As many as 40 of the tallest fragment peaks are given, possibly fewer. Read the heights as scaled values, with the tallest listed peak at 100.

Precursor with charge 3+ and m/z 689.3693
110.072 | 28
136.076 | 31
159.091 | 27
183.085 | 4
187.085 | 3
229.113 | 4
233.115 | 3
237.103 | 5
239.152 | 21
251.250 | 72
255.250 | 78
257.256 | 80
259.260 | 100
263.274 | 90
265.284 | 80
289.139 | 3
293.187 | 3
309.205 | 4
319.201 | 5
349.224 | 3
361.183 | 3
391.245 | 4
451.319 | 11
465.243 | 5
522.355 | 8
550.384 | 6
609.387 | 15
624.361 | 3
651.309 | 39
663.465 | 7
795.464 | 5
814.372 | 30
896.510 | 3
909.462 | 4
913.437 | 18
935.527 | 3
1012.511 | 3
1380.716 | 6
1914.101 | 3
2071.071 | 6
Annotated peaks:
136.076	imm. Y
159.091	imm. W
451.319	y1
465.243	b1
522.355	y2
609.387	y3
651.309	b3
795.464	y4
814.372	b4
896.510	y5
913.437	b5
935.527	y6-H2O
1012.511	b6
Call: (+304.21)-C(+57.02)ADYVVTGTWSAK(+304.21) - 0.99
Elemental formula: C80[13C]14H146N18[15N]4O27S
Calculated mass: 2065.0800 Da
Precursor error: +3.0 ppm
Bond coverage: 10 of 12
Precursor neutral mass: 2065.086 Da
Order taken from the database: A2-D3, T7-G8

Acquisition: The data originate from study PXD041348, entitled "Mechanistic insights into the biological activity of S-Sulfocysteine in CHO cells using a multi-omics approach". The sample was taken from Cricetulus griseus. Protein cleavage by trypsin. Mass spectrometer used: timsTOF Pro.